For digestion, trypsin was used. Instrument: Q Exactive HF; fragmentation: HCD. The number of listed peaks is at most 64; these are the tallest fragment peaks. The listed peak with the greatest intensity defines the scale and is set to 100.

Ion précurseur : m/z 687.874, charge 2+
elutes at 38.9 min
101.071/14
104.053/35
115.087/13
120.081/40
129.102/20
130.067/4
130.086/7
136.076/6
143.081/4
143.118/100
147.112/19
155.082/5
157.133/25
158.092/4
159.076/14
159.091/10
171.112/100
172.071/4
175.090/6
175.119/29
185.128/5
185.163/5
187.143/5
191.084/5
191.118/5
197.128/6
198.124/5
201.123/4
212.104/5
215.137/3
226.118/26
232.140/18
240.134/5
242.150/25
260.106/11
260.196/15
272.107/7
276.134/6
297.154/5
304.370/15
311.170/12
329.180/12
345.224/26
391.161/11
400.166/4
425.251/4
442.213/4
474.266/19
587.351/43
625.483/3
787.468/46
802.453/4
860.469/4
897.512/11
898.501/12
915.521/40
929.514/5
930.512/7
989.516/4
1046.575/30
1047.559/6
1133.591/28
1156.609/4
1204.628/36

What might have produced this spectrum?
* AVASMQTVIELGR	99%

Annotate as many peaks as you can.
| m/z | ion |
|---|---|
| 101.071 | imm. Q |
| 104.053 | imm. M |
| 143.118 | a2 |
| 158.092 | y1-NH3 |
| 159.076 | internal-AS |
| 171.112 | b2 |
| 175.119 | y1 |
| 201.123 | internal-TV |
| 232.140 | y2 |
| 242.150 | b3 |
| 260.106 | internal-MQ |
| 311.170 | b4-H2O |
| 329.180 | b4 |
| 345.224 | y3 |
| 442.213 | b5-H2O |
| 474.266 | y4 |
| 587.351 | y5 |
| 787.468 | y7 |
| 897.512 | y8-H2O |
| 898.501 | y8-NH3 |
| 915.521 | y8 |
| 1046.575 | y9 |
| 1133.591 | y10 |
| 1204.628 | y11 |